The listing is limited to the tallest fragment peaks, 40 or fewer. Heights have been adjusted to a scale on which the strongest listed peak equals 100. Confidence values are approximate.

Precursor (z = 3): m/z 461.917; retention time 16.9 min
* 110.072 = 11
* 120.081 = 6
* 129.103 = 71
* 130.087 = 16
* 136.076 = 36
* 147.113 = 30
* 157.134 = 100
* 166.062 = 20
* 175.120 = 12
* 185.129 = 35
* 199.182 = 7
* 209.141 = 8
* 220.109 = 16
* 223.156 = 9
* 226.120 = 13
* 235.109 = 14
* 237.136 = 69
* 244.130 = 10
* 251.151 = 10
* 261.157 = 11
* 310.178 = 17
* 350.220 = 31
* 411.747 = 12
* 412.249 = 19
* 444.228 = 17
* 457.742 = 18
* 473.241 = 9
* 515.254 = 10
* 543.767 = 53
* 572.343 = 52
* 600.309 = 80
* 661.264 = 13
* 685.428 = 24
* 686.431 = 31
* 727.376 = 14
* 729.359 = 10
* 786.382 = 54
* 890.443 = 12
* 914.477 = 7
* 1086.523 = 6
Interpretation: ALLGDKGGAQYYK, confident
Modifications: none | Chemical formula: C63H98N16O19 | Matched intensity: 57% | Bond coverage: 9 of 12 | From protein: Protein DVU_0531 (DVU_0531, P33393) | Protein positions: 20-32 | Taxon: Nitratidesulfovibrio vulgaris | Measured neutral mass: 1382.729 Da | Order taken from the database: A1-L2, G8-Q10
Peak labels: 157.13 -> a2+; 600.31 -> y11++; 129.10 -> y1-H2O+; 786.38 -> y7+; 543.77 -> y10++; 136.08 -> imm. Y; 185.13 -> b2+; 147.11 -> y1+; 457.74 -> y8++; 310.18 -> y2+; 130.09 -> y1-NH3+; 515.25 -> y9++; 729.36 -> y6+; 244.13 -> DK internal; 473.24 -> y3+; 914.48 -> y8+; 1086.52 -> y10+

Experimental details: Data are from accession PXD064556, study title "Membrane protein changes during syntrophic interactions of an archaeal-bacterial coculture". The study covers Nitratidesulfovibrio vulgaris str. Hildenborough and Methanococcus maripaludis S2. Cleaved with trypsin. The instrument in this experiment was Orbitrap Exploris 480; ions were fragmented by HCD.